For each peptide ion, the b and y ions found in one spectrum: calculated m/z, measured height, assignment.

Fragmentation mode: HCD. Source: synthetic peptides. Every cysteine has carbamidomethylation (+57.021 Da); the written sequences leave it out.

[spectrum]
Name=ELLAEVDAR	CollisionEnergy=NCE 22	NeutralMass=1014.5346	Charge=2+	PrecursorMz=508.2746
m/z  Int.  annotation
175.119  35  y1
243.134  544  b2
246.156  195  y2
295.151  7  y5++
330.669  59  y6++
356.218  177  b3
361.183  277  y3
387.211  362  y7++
427.255  64  b4
443.753  27  y8++
460.251  548  y4
556.298  37  b5
589.294  853  y5
655.366  14  b6
660.331  999  y6
770.393  17  b7
773.415  671  y7
886.499  9  y8

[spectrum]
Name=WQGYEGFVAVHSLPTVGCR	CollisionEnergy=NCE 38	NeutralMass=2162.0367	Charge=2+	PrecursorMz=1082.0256
m/z  Int.  annotation
175.119  247  y1
315.145  327  b2
372.167  155  b3
392.171  206  y3
513.761  58  y9++
689.340  999  y6
802.424  280  y7
889.456  614  y8
1026.515  966  y9
1125.583  409  y10
1196.620  615  y11
1295.689  313  y12
1499.779  205  y14
1628.821  67  y15

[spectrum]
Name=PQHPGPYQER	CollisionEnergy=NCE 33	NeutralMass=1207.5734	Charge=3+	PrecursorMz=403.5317
m/z  Int.  annotation
175.119  336  y1
226.119  238  b2
230.619  60  b4++
259.130  229  b5++
304.162  156  y2
346.672  462  y5++
363.178  999  b3
375.182  143  y6++
423.709  411  y7++
432.220  450  y3
517.252  311  b5
595.283  692  y4
692.336  824  y5
749.358  932  y6
846.410  481  y7

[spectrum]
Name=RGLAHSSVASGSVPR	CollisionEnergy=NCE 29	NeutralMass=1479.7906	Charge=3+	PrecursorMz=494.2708
m/z  Int.  annotation
175.119  30  y1
268.159  439  b5++
272.172  98  y2
301.666  14  y6++
311.675  402  b6++
327.214  14  b3
337.185  198  y7++
355.191  535  b7++
371.240  32  y3
386.719  37  y8++
398.251  311  b4
404.725  228  b8++
440.243  214  b9++
458.272  77  y4
483.759  46  b10++
512.270  10  b11++
515.294  352  y5
535.310  226  b5
542.281  11  y11++
602.326  772  y6
622.342  42  b6
673.363  999  y7
709.374  97  b7
772.431  256  y8
808.442  39  b8
859.463  231  y9
879.480  14  b9
946.495  165  y10